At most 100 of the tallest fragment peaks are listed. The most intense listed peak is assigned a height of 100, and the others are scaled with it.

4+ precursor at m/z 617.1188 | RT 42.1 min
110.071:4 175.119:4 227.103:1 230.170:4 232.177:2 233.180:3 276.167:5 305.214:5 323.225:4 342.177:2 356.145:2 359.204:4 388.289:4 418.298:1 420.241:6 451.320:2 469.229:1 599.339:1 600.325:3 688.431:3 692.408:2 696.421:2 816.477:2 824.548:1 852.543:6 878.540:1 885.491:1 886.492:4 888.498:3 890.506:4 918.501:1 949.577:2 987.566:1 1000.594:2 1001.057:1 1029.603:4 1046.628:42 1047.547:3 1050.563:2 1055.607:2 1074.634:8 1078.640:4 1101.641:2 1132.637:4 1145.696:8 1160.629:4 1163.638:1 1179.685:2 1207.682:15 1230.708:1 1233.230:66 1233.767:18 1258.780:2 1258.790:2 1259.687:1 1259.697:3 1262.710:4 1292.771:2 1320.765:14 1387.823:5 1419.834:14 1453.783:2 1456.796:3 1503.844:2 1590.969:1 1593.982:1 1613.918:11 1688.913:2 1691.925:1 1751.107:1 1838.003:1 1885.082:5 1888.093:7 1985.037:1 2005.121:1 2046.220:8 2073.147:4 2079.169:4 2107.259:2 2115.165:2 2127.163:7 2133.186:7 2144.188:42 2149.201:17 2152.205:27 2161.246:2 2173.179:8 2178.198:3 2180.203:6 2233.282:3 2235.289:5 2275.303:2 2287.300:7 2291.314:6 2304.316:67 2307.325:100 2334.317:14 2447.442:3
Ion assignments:
y1 +R	175.119
y3 +PS	359.204
y5 +SK[+304.2071]	878.540
y6 +A	949.577
y7 +P	1046.628
y8 +V	1145.696
y9 +I	1258.780
y10 +E	1387.823
y12 +PE	1613.918
y13 +K[+304.2071]	2046.220
b1 +[+304.2071]-D	420.241
b2 +K[+304.2071]	852.543
b4 +PE	1078.640
b5 +E	1207.682
b6 +I	1320.765
b7 +V	1419.834
b11	2107.259
y3-NH3	342.177
y7-NH3	1029.603
a2	824.548
a5	1179.685
a6	1292.771
prec++	1233.230
PEE internal	356.145
PEEI internal	469.229
PASK[+304.2071] internal	688.431
whole tag	305.214
Interpretation: [+304.2071]-DK[+304.2071]PEEIVPASK[+304.2071]PSR - 99%
PTMs: a TMTpro tag on the N-terminus, a TMTpro tag on K2 and a TMTpro tag on K11; Elemental formula: C91[13C]21H188N22[15N]6O32; Matched intensity: 33%; Cleavages seen: 10 of 13; Protein: SH3 and multiple ankyrin repeat domains protein 2 (Shank2, Q9QX74); Taxon: Rattus norvegicus

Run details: Sampled organism(s): Rattus norvegicus. The sample: material: hippocampus; time: aged (70 weeks old at start); tmt mix: ethanol gavage and water gavage rats; fraction: 4. The enzyme used for digestion was trypsin. These spectra were measured on Q Exactive HF.